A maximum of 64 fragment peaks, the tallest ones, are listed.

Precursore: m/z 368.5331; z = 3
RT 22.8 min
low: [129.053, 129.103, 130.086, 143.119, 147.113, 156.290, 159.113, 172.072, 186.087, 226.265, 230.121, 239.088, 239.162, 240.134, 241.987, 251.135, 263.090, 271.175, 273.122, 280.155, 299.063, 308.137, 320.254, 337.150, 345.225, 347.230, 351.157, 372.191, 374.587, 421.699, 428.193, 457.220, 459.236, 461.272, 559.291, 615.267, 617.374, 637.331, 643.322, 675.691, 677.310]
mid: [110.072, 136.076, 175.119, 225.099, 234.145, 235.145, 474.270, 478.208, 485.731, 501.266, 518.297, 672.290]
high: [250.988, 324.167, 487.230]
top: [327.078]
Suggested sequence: SHVYVGNISK
Confidence in the match: 99%
Modified residues: none
Molecular formula: C49H78N14O15
Mass error: +0.3 ppm
Share of listed intensity explained: 37%
Source protein: Little elongation complex subunit 1 (ICE1, Q9Y2F5)
Neutral mass: 1102.577 Da
Stretches of unproven order: S1-H2
Identified fragments: y1 = 147.113, y2 = 234.145, y3 = 347.230, y4 = 461.272, y5 = 518.297, b2 = 225.099, b3 = 324.167, b4 = 487.230, b6 = 643.322, y1-H2O = 129.103, y1-NH3 = 130.086, y5-NH3 = 501.266, y5-NH3²⁺ = 251.135, a4 = 459.236, int(GNIS) = 372.191, immonium H = 110.072, immonium Y = 136.076

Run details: Sample source (organism): Homo sapiens. Protein cleavage by trypsin. Fragmentation by HCD.